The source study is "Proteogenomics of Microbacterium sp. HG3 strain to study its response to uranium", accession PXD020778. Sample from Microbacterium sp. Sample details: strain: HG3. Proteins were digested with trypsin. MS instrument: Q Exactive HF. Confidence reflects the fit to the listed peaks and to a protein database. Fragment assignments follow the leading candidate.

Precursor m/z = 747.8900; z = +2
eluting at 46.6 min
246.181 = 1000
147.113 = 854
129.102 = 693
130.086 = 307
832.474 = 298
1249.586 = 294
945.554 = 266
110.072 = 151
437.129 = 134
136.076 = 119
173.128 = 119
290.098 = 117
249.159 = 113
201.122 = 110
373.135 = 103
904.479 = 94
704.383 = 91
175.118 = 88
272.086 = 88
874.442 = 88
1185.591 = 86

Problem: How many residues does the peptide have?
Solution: A total of 13 residues.

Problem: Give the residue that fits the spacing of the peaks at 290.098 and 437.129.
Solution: For a gap of 147.031, the match is methionine (M) with oxidation, with residue mass 147.035.

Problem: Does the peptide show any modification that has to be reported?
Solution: Affirmative: oxidation on M4.

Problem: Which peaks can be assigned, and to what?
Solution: 129.102 = y1-H2O, 130.086 = y1-NH3, 147.113 = y1, 246.181 = y2, 272.086 = b3-H2O, 290.098 = b3, 373.135 = b4-CH4SO, 437.129 = b4, 704.383 = y6, 832.474 = y7, 904.479 = b8, 945.554 = y8, 1185.591 = b11-CH4SO, 1249.586 = b11

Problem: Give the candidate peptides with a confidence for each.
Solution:
#1 SSDM(ox)ILKLETDVK	confident